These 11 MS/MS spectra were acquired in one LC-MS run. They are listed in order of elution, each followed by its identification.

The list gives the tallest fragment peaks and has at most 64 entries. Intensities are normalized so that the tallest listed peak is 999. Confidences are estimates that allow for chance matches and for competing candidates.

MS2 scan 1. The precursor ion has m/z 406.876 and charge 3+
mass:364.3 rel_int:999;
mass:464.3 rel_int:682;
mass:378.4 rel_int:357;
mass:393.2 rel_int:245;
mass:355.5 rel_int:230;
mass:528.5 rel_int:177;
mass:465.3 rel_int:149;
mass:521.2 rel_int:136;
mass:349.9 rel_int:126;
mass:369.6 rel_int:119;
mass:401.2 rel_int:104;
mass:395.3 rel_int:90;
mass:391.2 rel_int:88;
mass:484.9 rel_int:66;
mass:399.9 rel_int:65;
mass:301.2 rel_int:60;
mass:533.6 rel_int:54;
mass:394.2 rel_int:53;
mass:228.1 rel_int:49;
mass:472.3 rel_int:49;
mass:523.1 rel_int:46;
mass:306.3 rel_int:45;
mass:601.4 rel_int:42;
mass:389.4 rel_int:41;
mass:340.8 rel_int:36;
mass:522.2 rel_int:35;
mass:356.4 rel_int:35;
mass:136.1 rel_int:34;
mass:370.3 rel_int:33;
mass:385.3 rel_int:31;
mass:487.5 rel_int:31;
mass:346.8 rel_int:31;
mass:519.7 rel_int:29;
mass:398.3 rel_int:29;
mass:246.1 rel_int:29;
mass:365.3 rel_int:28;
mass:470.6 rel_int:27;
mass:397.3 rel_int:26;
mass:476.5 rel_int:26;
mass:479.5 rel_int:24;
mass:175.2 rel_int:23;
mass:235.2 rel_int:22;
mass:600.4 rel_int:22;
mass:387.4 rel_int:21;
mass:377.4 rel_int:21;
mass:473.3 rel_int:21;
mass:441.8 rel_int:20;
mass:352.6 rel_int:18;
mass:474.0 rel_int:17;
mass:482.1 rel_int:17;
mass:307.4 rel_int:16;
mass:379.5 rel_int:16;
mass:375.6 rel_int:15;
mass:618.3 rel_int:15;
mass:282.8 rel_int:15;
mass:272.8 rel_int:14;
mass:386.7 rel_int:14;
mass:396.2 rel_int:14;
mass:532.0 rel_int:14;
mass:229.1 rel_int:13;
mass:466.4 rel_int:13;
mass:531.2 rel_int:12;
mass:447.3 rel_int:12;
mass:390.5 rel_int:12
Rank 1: YSRNPHAFAR
Posterior probability: 99%
Molecular formula: C54H79N19O14
Monoisotopic mass: 1217.6054 Da
Intensity explained: 47%
Ion assignments:
m/z 175.2: y1
m/z 246.1: y2
m/z 349.9: y6^2+
m/z 369.6: b6-H2O^2+ or b6-NH3^2+
m/z 378.4: b6^2+
m/z 393.2: y3
m/z 394.2: y3 M+1
m/z 401.2: precursor-H2O^3+
m/z 464.3: y4
m/z 465.3: y4 M+1
m/z 484.9: y8^2+
m/z 521.2: b4
m/z 522.2: b4 M+1
m/z 528.5: y9^2+
m/z 601.4: y5

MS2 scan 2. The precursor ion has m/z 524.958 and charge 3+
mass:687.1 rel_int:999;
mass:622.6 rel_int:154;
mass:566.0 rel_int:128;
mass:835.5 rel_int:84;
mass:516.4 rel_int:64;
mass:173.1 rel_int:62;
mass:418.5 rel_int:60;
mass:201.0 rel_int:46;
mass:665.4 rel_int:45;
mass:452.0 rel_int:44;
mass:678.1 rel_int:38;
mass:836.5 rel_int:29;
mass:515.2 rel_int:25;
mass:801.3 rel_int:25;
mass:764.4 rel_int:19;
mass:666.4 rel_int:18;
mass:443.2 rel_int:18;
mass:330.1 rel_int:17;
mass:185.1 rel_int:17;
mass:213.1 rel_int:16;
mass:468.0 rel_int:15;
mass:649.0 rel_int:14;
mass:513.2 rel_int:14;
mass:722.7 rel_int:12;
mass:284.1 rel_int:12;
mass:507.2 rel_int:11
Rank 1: SIEIVEGNGGAGTIKK
Posterior probability: 90%
Molecular formula: C67H117N19O24
Monoisotopic mass: 1571.8519 Da
Intensity explained: 75%
Ion assignments:
m/z 173.1: a2
m/z 201.0: b2
m/z 452.0: y10^2+
m/z 516.4: y11^2+
m/z 566.0: y12^2+
m/z 622.6: y13^2+
m/z 687.1: y14^2+

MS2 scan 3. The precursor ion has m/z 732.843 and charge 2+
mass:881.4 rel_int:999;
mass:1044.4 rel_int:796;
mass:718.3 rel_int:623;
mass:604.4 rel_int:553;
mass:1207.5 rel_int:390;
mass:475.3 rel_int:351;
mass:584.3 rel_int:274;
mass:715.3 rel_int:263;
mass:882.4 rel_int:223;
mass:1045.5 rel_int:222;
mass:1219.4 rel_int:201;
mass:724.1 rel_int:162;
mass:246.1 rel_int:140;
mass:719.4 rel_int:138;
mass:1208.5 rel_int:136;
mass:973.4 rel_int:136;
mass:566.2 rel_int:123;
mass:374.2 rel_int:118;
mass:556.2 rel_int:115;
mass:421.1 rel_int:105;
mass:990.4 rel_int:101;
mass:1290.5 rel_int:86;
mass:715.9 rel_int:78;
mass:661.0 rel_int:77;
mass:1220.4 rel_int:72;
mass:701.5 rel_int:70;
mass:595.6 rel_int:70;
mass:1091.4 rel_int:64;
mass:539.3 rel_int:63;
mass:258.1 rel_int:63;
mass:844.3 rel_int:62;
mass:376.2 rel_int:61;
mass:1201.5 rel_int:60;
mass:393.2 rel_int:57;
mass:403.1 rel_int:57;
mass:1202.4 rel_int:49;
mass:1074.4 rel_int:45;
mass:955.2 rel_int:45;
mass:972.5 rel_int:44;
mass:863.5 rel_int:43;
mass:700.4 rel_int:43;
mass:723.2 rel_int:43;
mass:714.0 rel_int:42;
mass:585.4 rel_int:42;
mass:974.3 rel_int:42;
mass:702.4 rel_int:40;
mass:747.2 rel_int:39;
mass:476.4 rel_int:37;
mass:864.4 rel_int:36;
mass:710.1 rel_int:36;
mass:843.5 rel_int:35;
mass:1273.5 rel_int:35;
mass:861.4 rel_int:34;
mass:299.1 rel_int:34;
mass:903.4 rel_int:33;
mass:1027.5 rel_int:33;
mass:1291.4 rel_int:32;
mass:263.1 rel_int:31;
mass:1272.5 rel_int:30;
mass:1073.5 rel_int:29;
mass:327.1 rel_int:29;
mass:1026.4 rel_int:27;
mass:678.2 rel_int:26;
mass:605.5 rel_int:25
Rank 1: SGIYYYNETQAR
Posterior probability: 99%
Molecular formula: C65H93N17O22
Monoisotopic mass: 1463.6681 Da
Intensity explained: 84%
Ion assignments:
m/z 246.1: y2
m/z 258.1: b3
m/z 374.2: y3
m/z 393.2: a4
m/z 403.1: b4-H2O
m/z 421.1: b4
m/z 475.3: y4
m/z 476.4: y4 M+1
m/z 556.2: a5
m/z 566.2: b5-H2O
m/z 584.3: b5
m/z 585.4: b5 M+1
m/z 604.4: y5 or y9^2+
m/z 700.4: y6-H2O
m/z 718.3: y6
m/z 719.4: y6 M+1
m/z 724.1: precursor-H2O^2+
m/z 747.2: b6
m/z 844.3: b7-NH3
m/z 861.4: b7
m/z 881.4: y7
m/z 882.4: y7 M+1
m/z 973.4: b8-NH3
m/z 974.3: b8-NH3 M+1
m/z 990.4: b8
m/z 1026.4: y8-H2O
m/z 1044.4: y8
m/z 1045.5: y8 M+1
m/z 1073.5: b9-H2O
m/z 1074.4: b9-NH3
m/z 1091.4: b9
m/z 1201.5: b10-H2O
m/z 1207.5: y9
m/z 1208.5: y9 M+1
m/z 1219.4: b10
m/z 1220.4: b10 M+1
m/z 1272.5: b11-H2O
m/z 1273.5: b11-NH3
m/z 1290.5: b11
m/z 1291.4: b11 M+1

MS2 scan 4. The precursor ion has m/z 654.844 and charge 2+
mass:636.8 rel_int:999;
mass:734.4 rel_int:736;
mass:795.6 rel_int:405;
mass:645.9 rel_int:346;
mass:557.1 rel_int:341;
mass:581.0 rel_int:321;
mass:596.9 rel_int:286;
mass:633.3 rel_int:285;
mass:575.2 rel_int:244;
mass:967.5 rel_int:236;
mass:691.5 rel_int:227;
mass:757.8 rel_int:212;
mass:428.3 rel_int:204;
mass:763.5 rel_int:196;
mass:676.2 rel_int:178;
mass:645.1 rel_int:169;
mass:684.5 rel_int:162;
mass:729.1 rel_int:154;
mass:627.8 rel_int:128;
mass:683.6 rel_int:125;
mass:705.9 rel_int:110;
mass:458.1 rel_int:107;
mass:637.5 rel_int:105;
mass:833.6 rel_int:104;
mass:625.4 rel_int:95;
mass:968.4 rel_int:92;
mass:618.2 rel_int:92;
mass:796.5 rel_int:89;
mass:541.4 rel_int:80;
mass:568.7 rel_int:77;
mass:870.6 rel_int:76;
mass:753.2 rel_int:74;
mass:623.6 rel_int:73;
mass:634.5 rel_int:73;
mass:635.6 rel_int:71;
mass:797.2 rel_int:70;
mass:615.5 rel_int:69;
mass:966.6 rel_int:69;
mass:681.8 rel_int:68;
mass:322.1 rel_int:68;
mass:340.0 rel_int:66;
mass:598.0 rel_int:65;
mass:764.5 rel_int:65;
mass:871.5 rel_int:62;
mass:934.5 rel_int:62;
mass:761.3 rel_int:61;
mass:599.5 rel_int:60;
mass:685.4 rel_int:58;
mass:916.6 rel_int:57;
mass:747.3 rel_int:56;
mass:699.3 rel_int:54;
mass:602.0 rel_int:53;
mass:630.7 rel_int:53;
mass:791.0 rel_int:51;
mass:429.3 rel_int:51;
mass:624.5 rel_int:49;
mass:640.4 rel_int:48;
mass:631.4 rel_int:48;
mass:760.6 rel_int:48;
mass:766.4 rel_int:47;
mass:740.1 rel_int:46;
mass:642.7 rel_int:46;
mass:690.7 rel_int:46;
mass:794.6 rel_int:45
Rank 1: [Acetyl]-SGSTTVTPTIFR
Posterior probability: 90%
Molecular formula: C57H93N15O20
Monoisotopic mass: 1307.6721 Da
Intensity explained: 29%
Ion assignments:
m/z 322.1: y2
m/z 458.1: b5-H2O
m/z 557.1: b6-H2O
m/z 575.2: b6
m/z 633.3: y5
m/z 634.5: y5 M+1
m/z 645.9: precursor-H2O^2+
m/z 676.2: b7
m/z 734.4: y6
m/z 833.6: y7
m/z 934.5: y8

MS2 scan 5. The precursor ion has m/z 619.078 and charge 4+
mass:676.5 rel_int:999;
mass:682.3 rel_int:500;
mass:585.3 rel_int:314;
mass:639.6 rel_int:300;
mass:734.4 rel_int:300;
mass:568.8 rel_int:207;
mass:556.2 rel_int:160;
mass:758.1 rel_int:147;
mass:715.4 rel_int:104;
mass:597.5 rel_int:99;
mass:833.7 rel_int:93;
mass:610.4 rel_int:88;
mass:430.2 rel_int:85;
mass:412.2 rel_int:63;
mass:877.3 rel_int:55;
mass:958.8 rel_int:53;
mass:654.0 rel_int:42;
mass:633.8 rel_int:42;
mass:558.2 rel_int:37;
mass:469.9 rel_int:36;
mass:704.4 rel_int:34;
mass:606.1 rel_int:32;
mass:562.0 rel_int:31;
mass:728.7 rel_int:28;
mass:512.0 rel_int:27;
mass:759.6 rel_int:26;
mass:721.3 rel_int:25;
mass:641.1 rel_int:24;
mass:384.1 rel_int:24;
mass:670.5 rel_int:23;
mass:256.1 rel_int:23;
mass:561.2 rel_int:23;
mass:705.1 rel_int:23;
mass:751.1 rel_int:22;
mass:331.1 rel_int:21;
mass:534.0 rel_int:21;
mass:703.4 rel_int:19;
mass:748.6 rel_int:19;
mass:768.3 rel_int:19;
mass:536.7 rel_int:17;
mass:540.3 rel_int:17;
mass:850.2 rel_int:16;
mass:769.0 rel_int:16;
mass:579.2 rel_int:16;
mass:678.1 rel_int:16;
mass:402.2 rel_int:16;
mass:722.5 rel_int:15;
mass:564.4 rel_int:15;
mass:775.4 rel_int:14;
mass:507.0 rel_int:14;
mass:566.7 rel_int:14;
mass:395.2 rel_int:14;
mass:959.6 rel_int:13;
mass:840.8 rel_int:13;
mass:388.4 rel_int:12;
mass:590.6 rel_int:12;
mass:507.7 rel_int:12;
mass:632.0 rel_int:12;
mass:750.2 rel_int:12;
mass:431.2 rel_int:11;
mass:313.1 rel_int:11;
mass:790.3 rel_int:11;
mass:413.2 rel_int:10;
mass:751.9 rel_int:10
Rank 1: DSAGVQYSPTLQAHAEKVFGLVR
Posterior probability: 90%
Molecular formula: C110H173N31O34
Monoisotopic mass: 2472.2761 Da
Intensity explained: 44%
Ion assignments:
m/z 331.1: b4
m/z 412.2: b5-H2O
m/z 413.2: b5-H2O M+1
m/z 430.2: b5
m/z 431.2: b5 M+1
m/z 556.2: y15^3+
m/z 558.2: b6
m/z 585.3: y16^3+
m/z 639.6: y17^3+
m/z 682.3: y18^3+
m/z 704.4: b7-NH3
m/z 715.4: y19^3+
m/z 721.3: b7
m/z 722.5: b7 M+1
m/z 758.1: y21^3+
m/z 833.7: y15^2+
m/z 958.8: y17^2+

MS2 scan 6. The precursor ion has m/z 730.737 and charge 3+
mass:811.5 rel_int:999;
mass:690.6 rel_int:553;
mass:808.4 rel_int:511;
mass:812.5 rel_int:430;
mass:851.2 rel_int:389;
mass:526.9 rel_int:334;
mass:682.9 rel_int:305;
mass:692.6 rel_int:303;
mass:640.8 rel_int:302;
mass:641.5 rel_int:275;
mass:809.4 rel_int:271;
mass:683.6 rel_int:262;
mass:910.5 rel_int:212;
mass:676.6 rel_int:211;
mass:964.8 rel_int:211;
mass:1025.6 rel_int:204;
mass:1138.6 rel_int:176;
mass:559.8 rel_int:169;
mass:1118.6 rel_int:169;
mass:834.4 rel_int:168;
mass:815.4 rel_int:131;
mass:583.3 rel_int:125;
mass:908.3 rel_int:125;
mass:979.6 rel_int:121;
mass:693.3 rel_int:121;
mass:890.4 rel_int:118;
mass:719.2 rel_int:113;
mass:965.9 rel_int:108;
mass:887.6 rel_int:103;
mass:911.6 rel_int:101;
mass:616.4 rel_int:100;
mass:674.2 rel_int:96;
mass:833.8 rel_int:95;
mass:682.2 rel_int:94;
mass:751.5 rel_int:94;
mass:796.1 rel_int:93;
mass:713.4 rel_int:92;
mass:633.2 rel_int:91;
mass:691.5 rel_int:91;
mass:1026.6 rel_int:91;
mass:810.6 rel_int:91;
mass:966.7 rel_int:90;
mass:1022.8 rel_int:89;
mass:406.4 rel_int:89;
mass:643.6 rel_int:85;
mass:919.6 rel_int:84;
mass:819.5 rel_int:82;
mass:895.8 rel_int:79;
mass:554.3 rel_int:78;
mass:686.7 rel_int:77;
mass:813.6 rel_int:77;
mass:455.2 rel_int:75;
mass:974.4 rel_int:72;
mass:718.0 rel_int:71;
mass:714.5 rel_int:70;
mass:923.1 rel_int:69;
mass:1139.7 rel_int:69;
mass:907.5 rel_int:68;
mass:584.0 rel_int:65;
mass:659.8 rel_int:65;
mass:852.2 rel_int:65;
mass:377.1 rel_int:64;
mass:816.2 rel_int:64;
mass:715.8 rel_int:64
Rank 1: DFNLAKHPEIDVPNLQVIK
Posterior probability: 99%
Molecular formula: C100H160N26O29
Monoisotopic mass: 2189.1845 Da
Intensity explained: 60%
Ion assignments:
m/z 377.1: b3
m/z 406.4: y7^2+
m/z 526.9: b9^2+
m/z 583.3: b10^2+ or y5-NH3
m/z 640.8: b11^2+
m/z 643.6: y17^3+
m/z 682.9: y12^2+
m/z 690.6: b12^2+
m/z 692.6: y18^3+
m/z 751.5: y13^2+
m/z 796.1: b14^2+
m/z 808.4: b7-H2O
m/z 809.4: b7-H2O M+1
m/z 811.5: y7
m/z 812.5: y7 M+1
m/z 815.4: y14^2+
m/z 851.2: y15^2+
m/z 910.5: y8
m/z 911.6: y8 M+1
m/z 964.8: y17^2+
m/z 1022.8: b18^2+
m/z 1025.6: y9
m/z 1026.6: y9 M+1
m/z 1138.6: y10
m/z 1139.7: y10 M+1

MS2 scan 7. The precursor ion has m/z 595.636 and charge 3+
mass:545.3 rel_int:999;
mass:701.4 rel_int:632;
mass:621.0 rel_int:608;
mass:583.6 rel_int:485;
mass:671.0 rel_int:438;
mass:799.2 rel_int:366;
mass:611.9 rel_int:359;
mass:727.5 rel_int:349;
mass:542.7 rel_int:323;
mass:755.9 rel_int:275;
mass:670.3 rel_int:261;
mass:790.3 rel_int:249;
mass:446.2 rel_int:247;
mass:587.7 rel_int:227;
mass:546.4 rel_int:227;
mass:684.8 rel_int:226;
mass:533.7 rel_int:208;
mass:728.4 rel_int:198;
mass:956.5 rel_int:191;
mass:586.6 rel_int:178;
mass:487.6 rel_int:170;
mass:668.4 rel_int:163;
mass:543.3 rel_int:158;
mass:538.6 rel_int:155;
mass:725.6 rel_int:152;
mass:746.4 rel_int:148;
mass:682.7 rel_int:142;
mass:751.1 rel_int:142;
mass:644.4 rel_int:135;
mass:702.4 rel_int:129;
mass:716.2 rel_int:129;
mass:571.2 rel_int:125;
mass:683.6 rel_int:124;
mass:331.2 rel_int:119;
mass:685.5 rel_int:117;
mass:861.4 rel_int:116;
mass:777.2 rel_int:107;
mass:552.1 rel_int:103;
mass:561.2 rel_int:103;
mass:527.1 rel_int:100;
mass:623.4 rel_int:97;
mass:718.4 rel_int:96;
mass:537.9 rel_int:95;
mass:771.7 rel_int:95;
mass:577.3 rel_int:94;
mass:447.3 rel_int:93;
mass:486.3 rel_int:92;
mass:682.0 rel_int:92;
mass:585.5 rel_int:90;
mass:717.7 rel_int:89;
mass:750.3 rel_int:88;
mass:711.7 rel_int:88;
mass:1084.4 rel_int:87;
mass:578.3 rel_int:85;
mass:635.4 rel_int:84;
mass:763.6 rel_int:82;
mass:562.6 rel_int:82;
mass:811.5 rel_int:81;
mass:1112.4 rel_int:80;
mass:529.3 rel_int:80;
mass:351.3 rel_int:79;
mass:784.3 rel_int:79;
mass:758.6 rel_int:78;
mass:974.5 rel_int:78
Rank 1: GMFSFLKDSAGVVDSPK
Posterior probability: 99%
Molecular formula: C80H125N19O25S
Monoisotopic mass: 1783.8815 Da
Intensity explained: 49%
Ion assignments:
m/z 331.2: y3
m/z 351.3: y7^2+
m/z 446.2: y4
m/z 447.3: y4 M+1
m/z 487.6: y10^2+
m/z 542.7: b10^2+
m/z 545.3: y5
m/z 546.4: y5 M+1
m/z 552.1: y11^2+
m/z 611.9: b12-H2O^2+
m/z 621.0: b12^2+
m/z 644.4: y6
m/z 670.3: b13^2+
m/z 682.0: y13^2+
m/z 701.4: y7
m/z 702.4: y7 M+1
m/z 725.6: y14^2+
m/z 727.5: b14^2+
m/z 771.7: b15^2+
m/z 799.2: y15^2+
m/z 811.5: b7
m/z 974.5: y10
m/z 1084.4: b10

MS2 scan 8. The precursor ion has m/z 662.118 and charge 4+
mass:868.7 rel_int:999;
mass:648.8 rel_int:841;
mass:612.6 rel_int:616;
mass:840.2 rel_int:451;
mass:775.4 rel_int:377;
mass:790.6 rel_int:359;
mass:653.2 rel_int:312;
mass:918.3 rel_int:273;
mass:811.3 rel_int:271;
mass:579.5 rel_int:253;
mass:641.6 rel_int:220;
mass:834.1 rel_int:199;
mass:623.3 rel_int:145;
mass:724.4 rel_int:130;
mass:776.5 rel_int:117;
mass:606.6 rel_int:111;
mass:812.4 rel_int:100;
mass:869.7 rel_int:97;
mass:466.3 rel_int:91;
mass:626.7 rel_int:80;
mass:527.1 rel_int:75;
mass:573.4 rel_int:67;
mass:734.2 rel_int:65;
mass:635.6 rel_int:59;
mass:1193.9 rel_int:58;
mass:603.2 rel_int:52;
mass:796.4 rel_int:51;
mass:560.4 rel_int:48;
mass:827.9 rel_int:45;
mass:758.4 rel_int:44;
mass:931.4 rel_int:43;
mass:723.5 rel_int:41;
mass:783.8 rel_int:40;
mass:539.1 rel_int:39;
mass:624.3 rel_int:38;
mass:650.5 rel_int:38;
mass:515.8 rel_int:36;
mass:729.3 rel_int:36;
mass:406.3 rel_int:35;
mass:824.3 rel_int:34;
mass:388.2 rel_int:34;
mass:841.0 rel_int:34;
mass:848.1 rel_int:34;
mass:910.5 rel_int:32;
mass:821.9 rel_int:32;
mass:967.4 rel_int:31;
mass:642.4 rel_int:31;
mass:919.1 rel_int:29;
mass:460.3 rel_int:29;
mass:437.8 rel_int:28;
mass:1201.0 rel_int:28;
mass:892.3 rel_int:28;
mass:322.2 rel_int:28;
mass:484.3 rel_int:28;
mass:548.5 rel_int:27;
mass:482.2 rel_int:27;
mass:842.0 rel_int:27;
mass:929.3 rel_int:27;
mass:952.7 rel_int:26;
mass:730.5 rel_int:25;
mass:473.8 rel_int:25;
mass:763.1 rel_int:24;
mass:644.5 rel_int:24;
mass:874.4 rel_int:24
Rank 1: KLVTEYGTALDKFLVGVSTYEAIK
Posterior probability: 99%
Molecular formula: C123H197N27O37
Monoisotopic mass: 2644.4364 Da
Intensity explained: 52%
Ion assignments:
m/z 460.3: y4
m/z 579.5: b16^3+ or y16-H2O^3+
m/z 612.6: b17^3+
m/z 623.3: y5
m/z 624.3: y5 M+1
m/z 641.6: b18^3+
m/z 724.4: y6
m/z 790.6: b14^2+
m/z 811.3: y7
m/z 812.4: y7 M+1
m/z 840.2: b15^2+
m/z 868.7: b16^2+
m/z 874.4: b8-H2O
m/z 910.5: y8
m/z 918.3: b17^2+
m/z 967.4: y9

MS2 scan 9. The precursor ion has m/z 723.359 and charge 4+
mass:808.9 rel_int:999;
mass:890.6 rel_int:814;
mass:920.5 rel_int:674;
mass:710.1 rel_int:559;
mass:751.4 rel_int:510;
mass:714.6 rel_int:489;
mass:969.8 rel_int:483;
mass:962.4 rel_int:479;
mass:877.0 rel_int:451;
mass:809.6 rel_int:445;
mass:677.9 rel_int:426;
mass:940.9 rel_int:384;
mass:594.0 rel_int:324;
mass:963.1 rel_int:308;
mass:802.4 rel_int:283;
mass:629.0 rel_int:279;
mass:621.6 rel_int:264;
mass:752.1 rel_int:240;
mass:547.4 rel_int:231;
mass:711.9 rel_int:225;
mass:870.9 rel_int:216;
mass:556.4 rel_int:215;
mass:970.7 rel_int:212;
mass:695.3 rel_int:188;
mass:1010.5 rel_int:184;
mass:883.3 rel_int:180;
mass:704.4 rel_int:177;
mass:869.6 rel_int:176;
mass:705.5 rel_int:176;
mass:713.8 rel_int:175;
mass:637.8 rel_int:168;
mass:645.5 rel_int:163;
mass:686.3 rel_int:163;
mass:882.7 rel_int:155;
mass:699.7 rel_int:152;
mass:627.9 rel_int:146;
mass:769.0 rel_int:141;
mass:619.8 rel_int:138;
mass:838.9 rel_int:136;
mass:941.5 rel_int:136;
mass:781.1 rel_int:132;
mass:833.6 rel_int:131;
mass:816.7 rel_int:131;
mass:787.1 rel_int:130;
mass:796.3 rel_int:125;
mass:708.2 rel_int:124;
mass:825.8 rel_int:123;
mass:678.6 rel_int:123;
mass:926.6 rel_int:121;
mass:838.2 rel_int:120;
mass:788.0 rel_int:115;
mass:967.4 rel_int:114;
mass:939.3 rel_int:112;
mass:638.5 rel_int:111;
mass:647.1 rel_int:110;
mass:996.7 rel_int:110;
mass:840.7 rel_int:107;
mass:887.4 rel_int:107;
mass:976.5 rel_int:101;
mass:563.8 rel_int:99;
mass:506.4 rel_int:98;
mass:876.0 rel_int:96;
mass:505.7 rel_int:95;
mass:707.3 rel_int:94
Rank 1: LMSHPNDGSATYDFIDDWVKIGLPAK
Posterior probability: 99%
Molecular formula: C131H196N32O40S
Monoisotopic mass: 2889.4007 Da
Intensity explained: 29%
Ion assignments:
m/z 556.4: b11^2+
m/z 594.0: y15^3+
m/z 677.9: y12^2+
m/z 695.3: b13^2+
m/z 751.4: y13^2+
m/z 769.0: b14^2+
m/z 808.9: y14^2+
m/z 890.6: y15^2+
m/z 939.3: b9
m/z 940.9: y16^2+ or b17^2+
m/z 976.5: y17^2+
m/z 1010.5: b10

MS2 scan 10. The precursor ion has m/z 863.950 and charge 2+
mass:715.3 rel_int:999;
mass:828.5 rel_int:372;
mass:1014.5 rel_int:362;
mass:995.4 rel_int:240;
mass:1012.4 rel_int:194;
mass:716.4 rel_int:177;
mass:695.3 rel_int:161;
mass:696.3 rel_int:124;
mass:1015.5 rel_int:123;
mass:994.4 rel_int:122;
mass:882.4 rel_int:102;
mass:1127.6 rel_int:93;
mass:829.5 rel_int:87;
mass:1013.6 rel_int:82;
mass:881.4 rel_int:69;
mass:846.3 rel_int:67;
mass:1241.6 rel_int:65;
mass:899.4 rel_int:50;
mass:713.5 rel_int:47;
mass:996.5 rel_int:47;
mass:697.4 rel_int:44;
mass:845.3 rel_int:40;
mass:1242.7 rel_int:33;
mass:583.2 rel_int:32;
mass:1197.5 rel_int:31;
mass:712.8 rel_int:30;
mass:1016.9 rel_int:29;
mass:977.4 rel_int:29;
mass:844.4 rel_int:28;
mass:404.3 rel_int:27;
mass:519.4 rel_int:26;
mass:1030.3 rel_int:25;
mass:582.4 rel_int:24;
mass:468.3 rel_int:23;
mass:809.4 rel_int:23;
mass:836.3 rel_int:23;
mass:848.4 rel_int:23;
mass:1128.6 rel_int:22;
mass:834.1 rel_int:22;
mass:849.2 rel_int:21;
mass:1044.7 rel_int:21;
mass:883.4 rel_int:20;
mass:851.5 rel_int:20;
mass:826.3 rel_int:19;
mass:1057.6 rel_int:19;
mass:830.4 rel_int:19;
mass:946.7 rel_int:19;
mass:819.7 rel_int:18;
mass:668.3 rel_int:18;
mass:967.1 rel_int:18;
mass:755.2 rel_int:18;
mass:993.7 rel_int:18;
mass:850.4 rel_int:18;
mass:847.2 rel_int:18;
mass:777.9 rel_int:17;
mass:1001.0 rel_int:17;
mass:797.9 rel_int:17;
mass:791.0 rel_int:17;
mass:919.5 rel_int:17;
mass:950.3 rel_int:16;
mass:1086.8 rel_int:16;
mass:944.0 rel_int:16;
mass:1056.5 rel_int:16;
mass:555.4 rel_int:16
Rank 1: EGLWNLWIPVDSAAR
Posterior probability: 99%
Molecular formula: C80H119N21O22
Monoisotopic mass: 1725.8839 Da
Intensity explained: 78%
Ion assignments:
m/z 404.3: y4
m/z 468.3: b4-H2O
m/z 519.4: y5
m/z 582.4: b5-H2O
m/z 583.2: b5-NH3
m/z 695.3: b6-H2O
m/z 713.5: b6
m/z 715.3: y7
m/z 716.4: y7 M+1
m/z 828.5: y8
m/z 829.5: y8 M+1
m/z 881.4: b7-H2O
m/z 882.4: b7-NH3
m/z 883.4: b7-NH3 M+1
m/z 899.4: b7
m/z 994.4: b8-H2O
m/z 995.4: b8-NH3
m/z 1012.4: b8
m/z 1013.6: b8 M+1
m/z 1014.5: y9
m/z 1015.5: y9 M+1
m/z 1127.6: y10
m/z 1128.6: y10 M+1
m/z 1241.6: y11
m/z 1242.7: y11 M+1

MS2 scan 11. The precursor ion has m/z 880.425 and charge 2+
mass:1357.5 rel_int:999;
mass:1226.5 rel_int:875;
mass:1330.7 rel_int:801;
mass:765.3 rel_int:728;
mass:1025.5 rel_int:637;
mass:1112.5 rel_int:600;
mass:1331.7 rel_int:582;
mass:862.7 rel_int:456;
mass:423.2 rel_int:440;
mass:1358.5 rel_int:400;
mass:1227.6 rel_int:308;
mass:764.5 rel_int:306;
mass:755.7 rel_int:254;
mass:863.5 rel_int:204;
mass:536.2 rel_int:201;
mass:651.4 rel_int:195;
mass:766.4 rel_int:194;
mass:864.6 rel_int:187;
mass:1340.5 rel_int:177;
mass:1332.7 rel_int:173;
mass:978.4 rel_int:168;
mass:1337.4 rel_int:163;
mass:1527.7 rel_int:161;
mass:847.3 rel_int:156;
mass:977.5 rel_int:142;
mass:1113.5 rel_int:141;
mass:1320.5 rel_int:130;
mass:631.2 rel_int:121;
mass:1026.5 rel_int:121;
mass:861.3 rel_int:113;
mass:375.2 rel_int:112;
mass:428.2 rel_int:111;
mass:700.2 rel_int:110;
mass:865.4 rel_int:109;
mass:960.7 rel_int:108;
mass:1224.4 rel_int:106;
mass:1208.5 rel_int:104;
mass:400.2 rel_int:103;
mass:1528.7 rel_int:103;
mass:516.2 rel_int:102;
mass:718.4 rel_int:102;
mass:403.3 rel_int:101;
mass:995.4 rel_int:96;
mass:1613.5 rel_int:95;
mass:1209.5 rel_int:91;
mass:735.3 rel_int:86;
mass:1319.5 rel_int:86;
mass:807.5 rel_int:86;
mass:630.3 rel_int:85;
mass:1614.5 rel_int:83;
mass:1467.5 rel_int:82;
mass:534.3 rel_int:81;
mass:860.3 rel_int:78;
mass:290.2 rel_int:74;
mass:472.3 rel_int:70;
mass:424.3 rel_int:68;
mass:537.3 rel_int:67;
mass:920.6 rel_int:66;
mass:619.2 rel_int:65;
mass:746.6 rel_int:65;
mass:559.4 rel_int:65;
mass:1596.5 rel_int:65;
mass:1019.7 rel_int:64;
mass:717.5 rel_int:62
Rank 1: TMGIMNSFINDIFEK
Posterior probability: 99%
Molecular formula: C78H122N18O24S2
Monoisotopic mass: 1758.8321 Da
Intensity explained: 66%
Ion assignments:
m/z 290.2: b3
m/z 375.2: a4
m/z 403.3: b4
m/z 423.2: y3
m/z 424.3: y3 M+1
m/z 516.2: b5-H2O
m/z 534.3: b5
m/z 536.2: y4
m/z 537.3: y4 M+1
m/z 630.3: b6-H2O
m/z 631.2: b6-NH3
m/z 651.4: y5
m/z 735.3: b7
m/z 764.5: y13^2+
m/z 765.3: y6
m/z 766.4: y6 M+1
m/z 860.3: y7-H2O
m/z 861.3: y7-NH3
m/z 978.4: b9-NH3
m/z 995.4: b9
m/z 1025.5: y8
m/z 1026.5: y8 M+1
m/z 1112.5: y9
m/z 1113.5: y9 M+1
m/z 1208.5: y10-H2O
m/z 1224.4: b11
m/z 1226.5: y10
m/z 1227.6: y10 M+1
m/z 1319.5: b12-H2O
m/z 1320.5: b12-NH3
m/z 1337.4: b12
m/z 1340.5: y11-NH3
m/z 1357.5: y11
m/z 1358.5: y11 M+1
m/z 1467.5: b13-NH3
m/z 1527.7: y13
m/z 1528.7: y13 M+1
m/z 1596.5: b14-NH3

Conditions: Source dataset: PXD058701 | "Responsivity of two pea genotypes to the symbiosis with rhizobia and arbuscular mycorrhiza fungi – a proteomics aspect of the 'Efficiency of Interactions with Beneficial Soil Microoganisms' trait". Taxonomy: Lathyrus oleraceus. The sample: strain: k-3358 (low responsive); material: root; treatment: non-inoculated control; time: 4 weeks growth; medium: non-sterile soil. The proteins had been digested by trypsin. For these measurements the instrument was LTQ Orbitrap and fragmentation was done by CID. Expect fragment mass errors of up to 0.5 m/z.